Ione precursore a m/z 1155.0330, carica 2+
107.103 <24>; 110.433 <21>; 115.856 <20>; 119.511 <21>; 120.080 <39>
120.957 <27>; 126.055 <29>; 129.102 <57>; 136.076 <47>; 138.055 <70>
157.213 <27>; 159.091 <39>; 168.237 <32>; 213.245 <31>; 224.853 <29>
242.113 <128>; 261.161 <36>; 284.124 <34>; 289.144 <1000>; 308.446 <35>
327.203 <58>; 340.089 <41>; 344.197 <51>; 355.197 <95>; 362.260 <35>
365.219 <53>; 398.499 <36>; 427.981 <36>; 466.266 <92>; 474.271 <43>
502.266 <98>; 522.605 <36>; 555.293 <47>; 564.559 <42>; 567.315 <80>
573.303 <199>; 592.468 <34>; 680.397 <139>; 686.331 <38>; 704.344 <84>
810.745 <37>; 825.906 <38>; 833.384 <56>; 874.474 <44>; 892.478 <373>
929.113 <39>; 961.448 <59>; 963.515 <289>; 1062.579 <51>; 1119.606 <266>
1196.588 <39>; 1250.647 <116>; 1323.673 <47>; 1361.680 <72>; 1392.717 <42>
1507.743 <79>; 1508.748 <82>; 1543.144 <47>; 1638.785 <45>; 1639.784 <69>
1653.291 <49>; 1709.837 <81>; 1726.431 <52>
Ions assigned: y3 +FAK at 365.219, y4 +T at 466.266, y5 +T at 567.315, y6 +L at 680.397, y8 +PD at 892.478, y9 +A at 963.515, y10 +V at 1062.579, y11 +G at 1119.606, y12 +M at 1250.647, y14 +EQ at 1507.743, y15 +M at 1638.785, y16 +A at 1709.837, b3 +TGT(+79.97) at 340.089, y1-H2O at 129.102, y8-H2O at 874.474, y13-NH3 at 1361.680, b3-H3PO4 at 242.113, b4-H3PO4 at 355.197, b5-H3PO4 at 502.266, b6-H3PO4 at 573.303, b7-H3PO4 at 704.344, b8-H3PO4 at 833.384, b9-H3PO4 at 961.448, internal LF at 261.161, internal APD at 284.124, imm. F at 120.080, y14+i at 1508.748, y15+i at 1639.784
Assignment: TGT(+79.97)LFAMEQMGVAPDLTTFAK
Posterior probability: 0.70
Alternatives: T(+79.97)GTLFAMEQMGVAPDLTTFAK (0.30)
Positional isomers that this scan does not fully resolve.

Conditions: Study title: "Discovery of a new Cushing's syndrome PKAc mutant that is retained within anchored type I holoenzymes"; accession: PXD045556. The study covers Escherichia coli and Homo sapiens. Sample conditions: material: purified recombinant PKA catalytic subunit; genotype: PKAc W196G; method: nano-LC C18, Orbitrap Fusion, HCD DDA.